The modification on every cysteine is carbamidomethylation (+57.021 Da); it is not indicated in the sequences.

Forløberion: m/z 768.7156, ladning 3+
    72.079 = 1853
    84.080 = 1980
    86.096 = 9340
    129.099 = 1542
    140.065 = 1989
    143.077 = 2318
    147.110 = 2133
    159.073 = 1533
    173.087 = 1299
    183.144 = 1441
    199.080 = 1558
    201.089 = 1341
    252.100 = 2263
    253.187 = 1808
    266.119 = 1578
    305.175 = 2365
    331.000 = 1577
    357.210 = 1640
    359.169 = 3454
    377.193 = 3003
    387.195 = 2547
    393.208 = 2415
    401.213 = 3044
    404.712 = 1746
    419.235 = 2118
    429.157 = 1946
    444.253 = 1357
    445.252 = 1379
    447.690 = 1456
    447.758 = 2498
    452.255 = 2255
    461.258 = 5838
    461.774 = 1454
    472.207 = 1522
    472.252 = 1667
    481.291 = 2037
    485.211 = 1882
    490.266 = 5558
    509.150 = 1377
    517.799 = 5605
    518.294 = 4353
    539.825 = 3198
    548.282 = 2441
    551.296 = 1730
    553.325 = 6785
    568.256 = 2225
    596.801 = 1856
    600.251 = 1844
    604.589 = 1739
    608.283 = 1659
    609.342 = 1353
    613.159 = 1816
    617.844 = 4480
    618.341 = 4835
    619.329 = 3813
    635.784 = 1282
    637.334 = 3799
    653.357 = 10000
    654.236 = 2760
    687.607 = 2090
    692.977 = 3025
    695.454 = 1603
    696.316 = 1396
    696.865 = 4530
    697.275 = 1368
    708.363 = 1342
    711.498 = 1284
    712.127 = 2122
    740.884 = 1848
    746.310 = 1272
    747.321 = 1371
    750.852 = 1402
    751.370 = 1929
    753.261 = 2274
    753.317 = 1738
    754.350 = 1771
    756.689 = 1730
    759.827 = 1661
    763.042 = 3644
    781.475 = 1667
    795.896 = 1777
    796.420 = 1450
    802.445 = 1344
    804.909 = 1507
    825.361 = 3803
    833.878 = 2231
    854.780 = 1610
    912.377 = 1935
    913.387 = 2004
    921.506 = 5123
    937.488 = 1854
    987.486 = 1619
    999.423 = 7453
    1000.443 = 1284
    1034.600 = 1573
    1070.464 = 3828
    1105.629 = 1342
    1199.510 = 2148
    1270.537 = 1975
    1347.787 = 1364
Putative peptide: KLDSHLGGLLAEASSEEDFTGK (secure)
Elemental formula: C99H158N26O37; Precursor error: -1.4 ppm; Intensity explained: 45%; Bonds covered: 14 of 21; Observed mass: 2303.125 Da; Order taken from the database: K1-D3, H5-G8, E17-D18, T20-G21
Interpreted peaks: [(84.080, "Imm-K-NH3"), (86.096, "Imm-L/I"), (147.110, "y1"), (305.175, "y3"), (357.210, "b3"), (404.712, "b8++"), (444.253, "b4"), (447.690, "y8-H2O++"), (452.255, "y4"), (461.258, "b9++"), (517.799, "b10++"), (553.325, "b11++"), (600.251, "y11++"), (609.342, "b12-NH3++"), (617.844, "b12++"), (618.341, "b12++ isotope"), (635.784, "y12++"), (653.357, "b13++"), (696.316, "y6"), (696.865, "b14++"), (763.042, "prec-NH3+++"), (795.896, "b16-H2O++"), (804.909, "b16++"), (825.361, "y7"), (912.377, "y8"), (913.387, "y8 isotope"), (921.506, "b9"), (999.423, "y9"), (1034.600, "b10"), (1070.464, "y10"), (1105.629, "b11"), (1199.510, "y11"), (1270.537, "y12")]

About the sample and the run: Derived from Morus alba. Conditions of this sample: material: suspension culture cells; extract: total protein, phenol extraction, tryptic digest; time: 72 h. Peptides were produced with trypsin as the protease. The spectra come from 6550 iFunnel Q-TOF LC/MS, and fragmentation was by CID.